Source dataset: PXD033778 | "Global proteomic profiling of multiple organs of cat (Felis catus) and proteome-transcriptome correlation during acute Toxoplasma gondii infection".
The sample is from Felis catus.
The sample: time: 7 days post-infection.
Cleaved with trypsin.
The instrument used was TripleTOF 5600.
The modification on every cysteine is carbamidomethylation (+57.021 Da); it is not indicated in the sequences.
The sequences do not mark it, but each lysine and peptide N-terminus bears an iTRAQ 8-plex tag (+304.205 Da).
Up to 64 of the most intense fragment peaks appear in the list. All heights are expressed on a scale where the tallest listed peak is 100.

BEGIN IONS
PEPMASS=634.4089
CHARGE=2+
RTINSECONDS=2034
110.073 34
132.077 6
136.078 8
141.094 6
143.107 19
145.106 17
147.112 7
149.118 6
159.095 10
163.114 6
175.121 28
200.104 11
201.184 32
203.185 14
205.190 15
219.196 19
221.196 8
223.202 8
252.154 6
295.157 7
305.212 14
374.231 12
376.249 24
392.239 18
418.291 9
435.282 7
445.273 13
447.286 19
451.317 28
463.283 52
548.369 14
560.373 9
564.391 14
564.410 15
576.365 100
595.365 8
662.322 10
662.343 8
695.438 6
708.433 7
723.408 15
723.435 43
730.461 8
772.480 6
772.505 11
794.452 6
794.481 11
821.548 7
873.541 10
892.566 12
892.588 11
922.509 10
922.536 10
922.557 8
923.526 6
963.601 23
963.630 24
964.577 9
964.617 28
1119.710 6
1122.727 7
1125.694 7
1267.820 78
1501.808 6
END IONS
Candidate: AALLGLLHR 90%
Elemental formula: C51[13C]7H102N17[15N]O13
Theoretical neutral mass: 1266.8079 Da
Mass error: -3.7 ppm
Explained intensity: 24%
Bonds covered: 5 of 8
Species: Felis catus
Labelled peaks: 1267.820: precursor; 110.073: imm H; 175.121: y1; 376.249: b1; 447.286: b2; 305.212: cleaved tag; 892.566: y8; 560.373: b3; 595.365: y5; 821.548: y7; 295.157: y2-NH3